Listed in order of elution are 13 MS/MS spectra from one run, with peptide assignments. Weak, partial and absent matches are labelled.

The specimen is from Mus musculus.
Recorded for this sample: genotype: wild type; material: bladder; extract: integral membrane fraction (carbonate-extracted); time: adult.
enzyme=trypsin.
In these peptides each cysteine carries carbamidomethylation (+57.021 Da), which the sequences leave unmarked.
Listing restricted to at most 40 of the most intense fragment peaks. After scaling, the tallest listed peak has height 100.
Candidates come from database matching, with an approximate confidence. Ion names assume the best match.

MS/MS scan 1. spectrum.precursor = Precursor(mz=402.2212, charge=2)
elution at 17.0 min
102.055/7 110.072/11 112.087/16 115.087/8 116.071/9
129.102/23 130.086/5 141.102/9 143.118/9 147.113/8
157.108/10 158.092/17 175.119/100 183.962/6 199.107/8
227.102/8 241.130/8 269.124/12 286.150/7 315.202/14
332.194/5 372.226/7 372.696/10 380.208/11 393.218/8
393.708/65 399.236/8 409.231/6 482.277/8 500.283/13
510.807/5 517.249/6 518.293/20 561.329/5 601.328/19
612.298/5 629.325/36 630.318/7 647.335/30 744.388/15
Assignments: no assignments
Top hit: unassigned

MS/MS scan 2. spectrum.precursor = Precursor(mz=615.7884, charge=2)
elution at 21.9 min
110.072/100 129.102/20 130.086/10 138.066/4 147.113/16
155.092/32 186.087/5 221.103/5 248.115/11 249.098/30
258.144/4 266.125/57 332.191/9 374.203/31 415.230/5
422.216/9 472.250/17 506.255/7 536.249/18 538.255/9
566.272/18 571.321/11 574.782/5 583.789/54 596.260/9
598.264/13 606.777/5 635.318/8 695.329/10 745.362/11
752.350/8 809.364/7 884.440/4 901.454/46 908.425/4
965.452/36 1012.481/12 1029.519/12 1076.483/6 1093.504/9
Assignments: 147.11 is y1, 908.43 is y8, 965.45 is y9, 266.13 is b3, 129.10 is y1-18, 130.09 is y1-17, 248.12 is b3-18, 606.78 is p-18(2+), 258.14 is internal GSL, 110.07 is H immonium
Top hit: AGHGSLVNCGMK (75%)

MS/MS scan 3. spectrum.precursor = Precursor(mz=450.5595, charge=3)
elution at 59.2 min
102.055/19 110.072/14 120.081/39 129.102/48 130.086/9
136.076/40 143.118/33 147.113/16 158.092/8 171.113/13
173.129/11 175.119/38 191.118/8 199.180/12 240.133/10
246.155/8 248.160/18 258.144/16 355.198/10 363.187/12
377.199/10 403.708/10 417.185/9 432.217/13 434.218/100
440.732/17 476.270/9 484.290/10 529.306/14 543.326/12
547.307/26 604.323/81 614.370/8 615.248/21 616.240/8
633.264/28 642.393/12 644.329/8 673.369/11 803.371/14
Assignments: no assignments
Top hit: unassigned

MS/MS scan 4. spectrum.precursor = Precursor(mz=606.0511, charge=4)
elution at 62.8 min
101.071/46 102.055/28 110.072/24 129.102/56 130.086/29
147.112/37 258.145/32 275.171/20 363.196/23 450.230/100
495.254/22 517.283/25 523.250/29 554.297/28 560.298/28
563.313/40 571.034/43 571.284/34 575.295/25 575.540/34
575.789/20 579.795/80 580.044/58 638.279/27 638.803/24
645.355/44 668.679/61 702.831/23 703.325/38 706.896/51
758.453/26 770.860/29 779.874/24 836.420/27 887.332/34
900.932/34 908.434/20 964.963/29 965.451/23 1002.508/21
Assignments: no assignments
Top hit: no peptide assigned

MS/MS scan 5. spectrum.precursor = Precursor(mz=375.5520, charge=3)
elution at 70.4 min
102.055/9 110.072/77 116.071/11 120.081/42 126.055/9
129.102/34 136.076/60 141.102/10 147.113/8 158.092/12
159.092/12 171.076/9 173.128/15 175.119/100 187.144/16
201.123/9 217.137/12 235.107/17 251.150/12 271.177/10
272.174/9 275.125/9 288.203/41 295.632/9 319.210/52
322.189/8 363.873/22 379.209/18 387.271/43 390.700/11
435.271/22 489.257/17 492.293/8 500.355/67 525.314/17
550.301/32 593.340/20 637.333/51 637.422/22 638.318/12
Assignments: no assignments
Top hit: no confident match

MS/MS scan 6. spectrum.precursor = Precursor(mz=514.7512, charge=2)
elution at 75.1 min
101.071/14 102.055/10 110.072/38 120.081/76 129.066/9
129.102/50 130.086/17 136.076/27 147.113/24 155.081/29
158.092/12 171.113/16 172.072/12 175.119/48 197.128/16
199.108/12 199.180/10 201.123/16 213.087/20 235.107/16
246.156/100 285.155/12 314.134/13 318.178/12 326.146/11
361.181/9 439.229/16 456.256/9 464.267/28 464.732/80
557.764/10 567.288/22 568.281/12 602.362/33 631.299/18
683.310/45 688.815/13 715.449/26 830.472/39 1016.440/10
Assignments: no assignments
Top hit: not identified

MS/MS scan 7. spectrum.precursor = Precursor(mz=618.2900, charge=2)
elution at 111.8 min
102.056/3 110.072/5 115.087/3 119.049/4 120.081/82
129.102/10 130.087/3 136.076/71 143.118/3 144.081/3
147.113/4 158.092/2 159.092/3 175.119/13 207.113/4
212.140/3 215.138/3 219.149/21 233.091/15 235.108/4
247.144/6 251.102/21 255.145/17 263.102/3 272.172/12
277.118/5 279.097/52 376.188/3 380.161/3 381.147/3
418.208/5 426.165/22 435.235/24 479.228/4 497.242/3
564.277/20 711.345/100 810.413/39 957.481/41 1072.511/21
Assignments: 175.12 is y1, 272.17 is y2, 435.24 is y3, 564.28 is y4, 711.35 is y5, 810.41 is y6, 957.48 is y7, 1072.51 is y8, 279.10 is b2, 426.17 is b3, 158.09 is y1-17, 255.15 is y2-17, 418.21 is y3-17, 251.10 is a2, 219.15 is internal FV-28, 235.11 is internal DF-28, 247.14 is internal FV, 263.10 is internal DF, 277.12 is internal FE, 376.19 is internal VFE, 102.06 is E immonium, 120.08 is F immonium, 136.08 is Y immonium
Top hit: YDFVFEYPR (90%)
Modifications: none | Formula: C61H78N12O16 | Monoisotopic mass: 1234.5659 Da | Explained intensity: 89%

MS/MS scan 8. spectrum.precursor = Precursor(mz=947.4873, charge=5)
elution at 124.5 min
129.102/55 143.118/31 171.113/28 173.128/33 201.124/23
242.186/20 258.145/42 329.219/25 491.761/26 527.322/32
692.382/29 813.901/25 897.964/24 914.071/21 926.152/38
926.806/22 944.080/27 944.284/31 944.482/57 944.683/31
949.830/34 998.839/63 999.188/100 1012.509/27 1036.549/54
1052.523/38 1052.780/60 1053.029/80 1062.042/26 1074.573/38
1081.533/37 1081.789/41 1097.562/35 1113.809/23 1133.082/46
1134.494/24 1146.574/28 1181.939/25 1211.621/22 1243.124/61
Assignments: no assignments
Top hit: no reliable match

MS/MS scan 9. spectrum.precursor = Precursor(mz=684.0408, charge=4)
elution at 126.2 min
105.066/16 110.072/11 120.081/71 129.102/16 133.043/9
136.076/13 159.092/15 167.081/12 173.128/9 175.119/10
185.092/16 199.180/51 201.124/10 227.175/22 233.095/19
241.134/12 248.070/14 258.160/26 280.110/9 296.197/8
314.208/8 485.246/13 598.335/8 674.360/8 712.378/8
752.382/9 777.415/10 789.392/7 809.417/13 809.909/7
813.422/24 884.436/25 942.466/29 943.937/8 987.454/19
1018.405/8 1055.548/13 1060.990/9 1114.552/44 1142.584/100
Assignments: no assignments
Top hit: no confident match
Part of the spectrum fits: IISLETYNLFR (2+), giving 175.12 is y1, 227.18 is b2, 314.21 is b3, 712.38 is y5, 813.42 is y6, 942.47 is y7, 1055.55 is y8, 1142.58 is y9

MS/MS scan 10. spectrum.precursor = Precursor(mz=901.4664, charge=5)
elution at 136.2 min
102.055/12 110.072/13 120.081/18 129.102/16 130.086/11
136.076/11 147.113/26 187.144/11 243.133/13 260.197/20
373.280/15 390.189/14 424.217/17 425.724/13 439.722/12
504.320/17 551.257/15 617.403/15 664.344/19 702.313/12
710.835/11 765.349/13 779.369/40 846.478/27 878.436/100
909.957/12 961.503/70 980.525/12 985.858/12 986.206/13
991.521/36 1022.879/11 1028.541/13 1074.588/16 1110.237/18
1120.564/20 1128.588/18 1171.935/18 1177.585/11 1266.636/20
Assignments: no assignments
Top hit: no reliable match

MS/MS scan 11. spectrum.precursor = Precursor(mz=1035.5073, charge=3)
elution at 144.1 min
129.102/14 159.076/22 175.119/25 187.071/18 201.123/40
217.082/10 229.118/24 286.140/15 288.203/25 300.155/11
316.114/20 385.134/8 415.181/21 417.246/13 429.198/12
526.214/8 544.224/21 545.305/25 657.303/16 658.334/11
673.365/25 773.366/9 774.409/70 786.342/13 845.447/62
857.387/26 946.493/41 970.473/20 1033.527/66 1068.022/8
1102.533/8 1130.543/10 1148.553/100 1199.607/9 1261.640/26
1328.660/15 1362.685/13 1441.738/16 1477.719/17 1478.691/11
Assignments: no assignments
Top hit: no confident match

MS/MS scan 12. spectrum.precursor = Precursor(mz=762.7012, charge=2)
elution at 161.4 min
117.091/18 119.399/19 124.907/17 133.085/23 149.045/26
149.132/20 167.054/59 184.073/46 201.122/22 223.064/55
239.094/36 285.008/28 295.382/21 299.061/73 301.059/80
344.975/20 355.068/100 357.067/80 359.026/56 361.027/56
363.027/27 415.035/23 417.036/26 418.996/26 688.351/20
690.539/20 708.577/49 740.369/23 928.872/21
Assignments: no assignments
Top hit: no reliable match

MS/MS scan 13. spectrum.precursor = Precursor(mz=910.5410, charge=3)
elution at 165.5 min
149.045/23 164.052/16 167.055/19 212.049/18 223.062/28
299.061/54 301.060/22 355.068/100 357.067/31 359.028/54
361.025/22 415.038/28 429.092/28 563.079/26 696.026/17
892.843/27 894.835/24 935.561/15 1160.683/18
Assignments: no assignments
Top hit: not identified